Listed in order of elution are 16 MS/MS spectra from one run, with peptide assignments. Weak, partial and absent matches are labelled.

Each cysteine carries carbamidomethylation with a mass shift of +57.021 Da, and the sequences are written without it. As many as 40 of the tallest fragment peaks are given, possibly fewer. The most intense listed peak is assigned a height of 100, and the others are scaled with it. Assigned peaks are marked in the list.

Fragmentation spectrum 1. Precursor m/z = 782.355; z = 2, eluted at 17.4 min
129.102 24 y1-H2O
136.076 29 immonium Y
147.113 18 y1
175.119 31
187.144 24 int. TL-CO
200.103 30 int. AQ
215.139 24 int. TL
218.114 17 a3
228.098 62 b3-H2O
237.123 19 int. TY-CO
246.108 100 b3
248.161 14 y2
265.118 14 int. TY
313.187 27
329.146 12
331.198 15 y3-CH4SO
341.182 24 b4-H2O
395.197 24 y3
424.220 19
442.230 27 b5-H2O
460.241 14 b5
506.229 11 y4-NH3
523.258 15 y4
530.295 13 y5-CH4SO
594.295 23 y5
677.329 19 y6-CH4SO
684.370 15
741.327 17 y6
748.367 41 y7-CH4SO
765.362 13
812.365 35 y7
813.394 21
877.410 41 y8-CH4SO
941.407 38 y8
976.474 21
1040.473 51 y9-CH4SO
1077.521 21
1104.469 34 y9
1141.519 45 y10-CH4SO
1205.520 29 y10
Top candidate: SGTLTYEAM(ox)AQM(ox)TK (confident, 99%)
Mods: oxidation on M9 and oxidation on M12
Observed mass: 1562.695 Da

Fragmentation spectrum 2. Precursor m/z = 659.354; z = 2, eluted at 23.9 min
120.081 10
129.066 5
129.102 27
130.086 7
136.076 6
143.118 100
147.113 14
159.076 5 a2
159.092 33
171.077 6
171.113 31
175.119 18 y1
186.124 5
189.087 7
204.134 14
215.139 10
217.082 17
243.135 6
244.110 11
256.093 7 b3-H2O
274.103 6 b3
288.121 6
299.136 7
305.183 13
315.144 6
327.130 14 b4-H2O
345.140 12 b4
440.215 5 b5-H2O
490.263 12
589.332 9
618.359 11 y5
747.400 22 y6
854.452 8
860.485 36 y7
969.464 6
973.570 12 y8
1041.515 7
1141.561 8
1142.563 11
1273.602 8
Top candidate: EGSAIIESLKDR (confident, 99%)
Mods: none
Observed mass: 1316.693 Da

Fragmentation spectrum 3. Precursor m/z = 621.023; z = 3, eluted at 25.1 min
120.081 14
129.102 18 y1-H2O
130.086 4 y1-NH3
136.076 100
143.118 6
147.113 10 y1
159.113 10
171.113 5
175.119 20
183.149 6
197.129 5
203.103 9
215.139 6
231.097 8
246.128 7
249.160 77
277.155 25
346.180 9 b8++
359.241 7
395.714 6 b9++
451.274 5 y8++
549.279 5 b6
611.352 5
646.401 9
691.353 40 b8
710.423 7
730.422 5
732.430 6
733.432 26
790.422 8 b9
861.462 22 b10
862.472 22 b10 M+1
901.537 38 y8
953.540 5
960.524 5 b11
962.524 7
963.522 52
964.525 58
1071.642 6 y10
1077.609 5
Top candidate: HVSPAGAAVAVPLSDTLKK (probable, 90%)
Mods: none
Observed mass: 1860.047 Da

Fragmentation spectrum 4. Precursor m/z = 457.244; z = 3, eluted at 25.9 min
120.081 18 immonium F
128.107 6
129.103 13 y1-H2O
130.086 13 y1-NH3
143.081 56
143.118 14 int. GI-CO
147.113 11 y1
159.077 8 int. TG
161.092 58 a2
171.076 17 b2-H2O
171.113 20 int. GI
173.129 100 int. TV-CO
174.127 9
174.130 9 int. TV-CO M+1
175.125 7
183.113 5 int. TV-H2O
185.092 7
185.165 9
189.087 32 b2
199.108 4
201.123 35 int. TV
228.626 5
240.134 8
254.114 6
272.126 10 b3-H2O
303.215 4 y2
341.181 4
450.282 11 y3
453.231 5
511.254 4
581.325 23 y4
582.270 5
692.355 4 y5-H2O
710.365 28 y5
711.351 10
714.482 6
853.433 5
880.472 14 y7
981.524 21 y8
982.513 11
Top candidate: STTVTGIEMFRK (confident, 99%)
Mods: none
Observed mass: 1368.710 Da

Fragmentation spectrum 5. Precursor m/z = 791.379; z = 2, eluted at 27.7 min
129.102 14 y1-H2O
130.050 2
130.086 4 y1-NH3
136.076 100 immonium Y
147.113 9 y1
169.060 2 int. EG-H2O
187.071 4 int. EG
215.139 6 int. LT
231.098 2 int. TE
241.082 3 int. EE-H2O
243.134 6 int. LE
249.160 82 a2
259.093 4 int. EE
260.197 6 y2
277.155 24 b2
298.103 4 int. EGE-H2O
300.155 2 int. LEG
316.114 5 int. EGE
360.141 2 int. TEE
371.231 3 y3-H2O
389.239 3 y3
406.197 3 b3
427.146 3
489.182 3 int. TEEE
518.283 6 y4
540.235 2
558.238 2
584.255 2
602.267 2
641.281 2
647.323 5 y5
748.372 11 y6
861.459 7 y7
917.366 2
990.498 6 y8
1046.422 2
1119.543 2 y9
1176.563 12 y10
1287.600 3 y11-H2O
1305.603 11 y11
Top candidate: YLEGEELTEEEIK (confident, 99%)
Mods: none
Observed mass: 1580.743 Da

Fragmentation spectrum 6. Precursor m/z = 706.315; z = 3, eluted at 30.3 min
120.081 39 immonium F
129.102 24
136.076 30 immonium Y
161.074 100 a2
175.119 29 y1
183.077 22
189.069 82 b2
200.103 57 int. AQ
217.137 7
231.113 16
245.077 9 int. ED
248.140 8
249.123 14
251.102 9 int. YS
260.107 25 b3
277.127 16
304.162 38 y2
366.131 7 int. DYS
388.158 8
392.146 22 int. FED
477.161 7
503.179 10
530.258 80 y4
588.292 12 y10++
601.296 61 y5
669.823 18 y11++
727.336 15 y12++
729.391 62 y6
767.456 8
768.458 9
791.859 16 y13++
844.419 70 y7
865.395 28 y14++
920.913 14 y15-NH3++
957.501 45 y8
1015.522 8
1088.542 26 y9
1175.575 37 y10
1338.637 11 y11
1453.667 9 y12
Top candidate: GMAQFEDYSMIDKAPEER (confident, 99%)
Mods: none
Observed mass: 2115.923 Da

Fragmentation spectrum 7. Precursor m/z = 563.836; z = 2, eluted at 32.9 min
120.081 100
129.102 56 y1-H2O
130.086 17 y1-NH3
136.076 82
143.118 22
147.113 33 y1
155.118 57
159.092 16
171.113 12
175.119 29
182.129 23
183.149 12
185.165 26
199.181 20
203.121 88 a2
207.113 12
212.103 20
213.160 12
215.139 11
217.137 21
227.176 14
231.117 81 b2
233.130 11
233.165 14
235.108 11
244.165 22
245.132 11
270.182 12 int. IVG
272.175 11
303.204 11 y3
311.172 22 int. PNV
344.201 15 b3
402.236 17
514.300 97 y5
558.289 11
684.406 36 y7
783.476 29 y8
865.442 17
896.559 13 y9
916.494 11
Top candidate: VMIVGIPNVGK (confident, 99%)
Mods: none
Observed mass: 1125.657 Da

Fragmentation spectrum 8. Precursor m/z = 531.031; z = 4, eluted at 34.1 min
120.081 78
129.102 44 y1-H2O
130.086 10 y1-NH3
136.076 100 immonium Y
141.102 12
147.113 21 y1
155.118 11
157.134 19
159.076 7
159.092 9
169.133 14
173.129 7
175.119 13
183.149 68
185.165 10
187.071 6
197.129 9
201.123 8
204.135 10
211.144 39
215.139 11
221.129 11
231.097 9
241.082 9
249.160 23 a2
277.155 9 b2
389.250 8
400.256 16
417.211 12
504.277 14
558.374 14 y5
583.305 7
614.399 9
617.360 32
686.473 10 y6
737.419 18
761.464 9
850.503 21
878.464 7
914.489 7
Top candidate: YLEGEELTEEEIKAALRK (unlikely, 30%) or YLEGEELTEEEIKAAIRK (unlikely, 30%)
Observed mass: 2120.095 Da

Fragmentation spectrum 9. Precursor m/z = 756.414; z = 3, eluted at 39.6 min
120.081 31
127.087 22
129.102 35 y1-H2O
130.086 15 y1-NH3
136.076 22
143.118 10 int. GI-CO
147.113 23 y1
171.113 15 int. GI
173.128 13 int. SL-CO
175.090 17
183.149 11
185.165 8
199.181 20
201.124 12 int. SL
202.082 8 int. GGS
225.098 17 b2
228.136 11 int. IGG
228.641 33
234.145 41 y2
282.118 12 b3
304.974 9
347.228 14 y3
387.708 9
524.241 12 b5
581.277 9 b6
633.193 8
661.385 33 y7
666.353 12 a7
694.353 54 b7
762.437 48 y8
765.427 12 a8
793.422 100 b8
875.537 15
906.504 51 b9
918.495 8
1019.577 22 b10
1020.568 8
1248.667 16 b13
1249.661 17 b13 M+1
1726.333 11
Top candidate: SHGIEGLVIIGGDGSLTGGSLLSK (confident, 99%)
Mods: none
Observed mass: 2266.220 Da

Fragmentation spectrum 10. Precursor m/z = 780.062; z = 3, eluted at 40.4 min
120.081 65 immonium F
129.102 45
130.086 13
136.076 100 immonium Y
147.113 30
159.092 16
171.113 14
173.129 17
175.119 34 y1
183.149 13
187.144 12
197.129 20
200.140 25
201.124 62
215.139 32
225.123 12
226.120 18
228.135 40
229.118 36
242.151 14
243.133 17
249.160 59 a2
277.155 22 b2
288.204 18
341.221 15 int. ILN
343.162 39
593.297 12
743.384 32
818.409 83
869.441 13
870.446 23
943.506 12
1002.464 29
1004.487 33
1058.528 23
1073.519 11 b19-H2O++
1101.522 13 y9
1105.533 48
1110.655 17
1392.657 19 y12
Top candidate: YILNLIDTPGHVDFSYEVSR (probable, 90%)
Mods: none
Observed mass: 2337.164 Da
Probable co-eluting peptide: DLNITWPQMSDLK (2+, m/z 780.89): 147.113 -> y1 | 229.118 -> b2 | 343.162 -> b3 | 593.297 -> y5 | 818.409 -> y7 | 1004.487 -> y8 | 1105.533 -> y9

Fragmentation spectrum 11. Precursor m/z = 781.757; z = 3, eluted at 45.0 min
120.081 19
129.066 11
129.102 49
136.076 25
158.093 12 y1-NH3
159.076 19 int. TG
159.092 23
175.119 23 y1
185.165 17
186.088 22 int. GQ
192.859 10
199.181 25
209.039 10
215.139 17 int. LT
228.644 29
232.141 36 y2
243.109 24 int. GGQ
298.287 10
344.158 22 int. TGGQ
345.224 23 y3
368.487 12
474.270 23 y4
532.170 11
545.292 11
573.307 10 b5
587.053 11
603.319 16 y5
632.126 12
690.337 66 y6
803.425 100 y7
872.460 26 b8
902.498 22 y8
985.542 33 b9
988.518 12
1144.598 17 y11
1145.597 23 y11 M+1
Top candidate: KAMLEDIAILTGGQVISEELGR (confident, 99%)
Mods: none
Observed mass: 2342.249 Da

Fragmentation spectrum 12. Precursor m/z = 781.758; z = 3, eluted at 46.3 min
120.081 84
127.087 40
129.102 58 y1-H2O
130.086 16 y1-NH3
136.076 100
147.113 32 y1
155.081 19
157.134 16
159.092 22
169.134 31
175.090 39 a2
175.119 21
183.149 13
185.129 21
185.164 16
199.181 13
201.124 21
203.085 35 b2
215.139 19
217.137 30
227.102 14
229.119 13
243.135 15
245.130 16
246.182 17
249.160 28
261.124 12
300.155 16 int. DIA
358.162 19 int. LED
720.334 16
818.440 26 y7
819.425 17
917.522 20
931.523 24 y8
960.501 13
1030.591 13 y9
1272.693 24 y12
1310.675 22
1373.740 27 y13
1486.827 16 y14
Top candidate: AMLEDIAILTGGQVISEELGRK (probable, 90%)
Mods: none
Observed mass: 2342.252 Da

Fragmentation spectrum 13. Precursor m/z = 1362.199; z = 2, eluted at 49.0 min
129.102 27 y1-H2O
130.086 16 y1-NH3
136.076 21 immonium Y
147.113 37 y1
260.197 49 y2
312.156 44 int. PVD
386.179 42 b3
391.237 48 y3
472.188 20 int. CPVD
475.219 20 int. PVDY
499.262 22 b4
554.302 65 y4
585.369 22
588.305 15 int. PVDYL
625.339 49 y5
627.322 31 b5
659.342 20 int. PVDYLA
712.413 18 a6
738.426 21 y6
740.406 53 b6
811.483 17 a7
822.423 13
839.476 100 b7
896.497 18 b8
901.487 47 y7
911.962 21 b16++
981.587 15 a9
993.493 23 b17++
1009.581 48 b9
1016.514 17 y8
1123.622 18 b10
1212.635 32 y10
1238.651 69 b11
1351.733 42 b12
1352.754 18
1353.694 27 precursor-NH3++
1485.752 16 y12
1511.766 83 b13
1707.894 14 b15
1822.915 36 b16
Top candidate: RNDIQIVGINDLCPVDYLAYMLK (confident, 99%)
Mods: only the fixed ones
Observed mass: 2722.383 Da

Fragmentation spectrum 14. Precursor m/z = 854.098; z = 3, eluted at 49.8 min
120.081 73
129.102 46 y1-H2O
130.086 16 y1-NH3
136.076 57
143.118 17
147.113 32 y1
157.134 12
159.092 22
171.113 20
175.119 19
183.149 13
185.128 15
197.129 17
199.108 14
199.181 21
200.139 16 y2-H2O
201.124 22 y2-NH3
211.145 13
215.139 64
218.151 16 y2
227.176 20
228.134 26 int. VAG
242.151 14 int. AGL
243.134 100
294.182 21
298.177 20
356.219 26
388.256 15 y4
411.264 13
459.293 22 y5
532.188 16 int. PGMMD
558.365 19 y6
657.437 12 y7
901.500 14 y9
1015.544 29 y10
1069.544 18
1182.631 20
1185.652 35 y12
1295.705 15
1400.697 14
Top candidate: ASMPGMMDTILNLGLNDEVVAGLAK (probable, 90%)
Mods: none
Observed mass: 2559.272 Da

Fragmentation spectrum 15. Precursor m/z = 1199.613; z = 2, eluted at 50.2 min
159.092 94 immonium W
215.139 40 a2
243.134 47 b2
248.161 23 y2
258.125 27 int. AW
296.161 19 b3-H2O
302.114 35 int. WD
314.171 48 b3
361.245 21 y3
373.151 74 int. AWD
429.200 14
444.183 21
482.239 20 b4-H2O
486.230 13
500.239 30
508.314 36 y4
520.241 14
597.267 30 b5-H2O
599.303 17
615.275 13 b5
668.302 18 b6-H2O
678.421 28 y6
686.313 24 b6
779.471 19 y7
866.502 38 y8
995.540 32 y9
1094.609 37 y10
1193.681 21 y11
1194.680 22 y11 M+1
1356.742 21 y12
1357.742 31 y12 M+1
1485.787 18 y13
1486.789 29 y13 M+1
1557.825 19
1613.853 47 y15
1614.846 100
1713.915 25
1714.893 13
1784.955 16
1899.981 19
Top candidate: ELAWDAVGAEYVVESTGLFLTK (confident, 99%)
Mods: none
Observed mass: 2397.211 Da

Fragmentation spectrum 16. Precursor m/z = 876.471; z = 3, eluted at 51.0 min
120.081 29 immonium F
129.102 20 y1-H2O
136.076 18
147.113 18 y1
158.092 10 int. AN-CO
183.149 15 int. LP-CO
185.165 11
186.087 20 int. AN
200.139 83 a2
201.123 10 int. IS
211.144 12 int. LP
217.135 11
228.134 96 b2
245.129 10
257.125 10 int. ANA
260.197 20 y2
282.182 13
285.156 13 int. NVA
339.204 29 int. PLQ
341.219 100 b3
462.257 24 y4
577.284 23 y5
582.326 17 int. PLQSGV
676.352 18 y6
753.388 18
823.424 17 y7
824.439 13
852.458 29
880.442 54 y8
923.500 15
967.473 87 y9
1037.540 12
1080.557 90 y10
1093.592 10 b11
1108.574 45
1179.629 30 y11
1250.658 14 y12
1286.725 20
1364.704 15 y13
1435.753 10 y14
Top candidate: NLLPLQSGVGNVANAVISGFVDSDLK (confident, 99%)
Mods: none
Observed mass: 2626.391 Da

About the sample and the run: Proteins were subjected to digestion with trypsin. Acquisition: HCD on Q Exactive HF.